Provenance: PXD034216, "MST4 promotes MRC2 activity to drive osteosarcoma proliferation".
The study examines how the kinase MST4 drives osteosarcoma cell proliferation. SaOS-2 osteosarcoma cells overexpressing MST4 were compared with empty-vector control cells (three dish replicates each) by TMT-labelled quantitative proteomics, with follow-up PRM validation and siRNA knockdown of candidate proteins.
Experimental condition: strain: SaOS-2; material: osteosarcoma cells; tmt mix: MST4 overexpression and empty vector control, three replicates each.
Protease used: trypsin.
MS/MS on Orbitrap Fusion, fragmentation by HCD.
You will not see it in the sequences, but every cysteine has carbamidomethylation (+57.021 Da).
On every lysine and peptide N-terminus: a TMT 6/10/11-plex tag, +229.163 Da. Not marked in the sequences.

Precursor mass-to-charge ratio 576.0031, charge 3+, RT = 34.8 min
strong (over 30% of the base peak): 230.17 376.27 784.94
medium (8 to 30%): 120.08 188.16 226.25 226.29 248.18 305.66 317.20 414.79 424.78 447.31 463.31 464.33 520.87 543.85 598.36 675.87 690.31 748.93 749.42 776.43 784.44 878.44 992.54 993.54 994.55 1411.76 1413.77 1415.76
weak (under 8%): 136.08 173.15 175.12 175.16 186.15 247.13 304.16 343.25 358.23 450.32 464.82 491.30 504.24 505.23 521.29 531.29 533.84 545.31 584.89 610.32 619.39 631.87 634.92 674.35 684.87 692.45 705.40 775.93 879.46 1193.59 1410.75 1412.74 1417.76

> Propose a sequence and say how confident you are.
SFGIEDKDK, probability 0.99

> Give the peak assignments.
Imm-F = 120.08 | whole tag = 230.17 | b1 = 317.20 | y1 = 376.27 | y3++ = 424.78 | y2 = 491.30 | b3 = 521.29 | y7++ = 631.87 | b8++ = 675.87 | y8++ = 705.40 | b6 = 878.44

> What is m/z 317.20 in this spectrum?
The signal at m/z 317.20 corresponds to b1, namely the first residue (S), charge 1+.

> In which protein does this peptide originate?
DNA repair protein RAD50 (RAD50, Q92878), residues 14 to 22.

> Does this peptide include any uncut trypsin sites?
missed=1; after K7.

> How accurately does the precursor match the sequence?
The theoretical m/z is 576.0045, which gives an error of -2.5 ppm.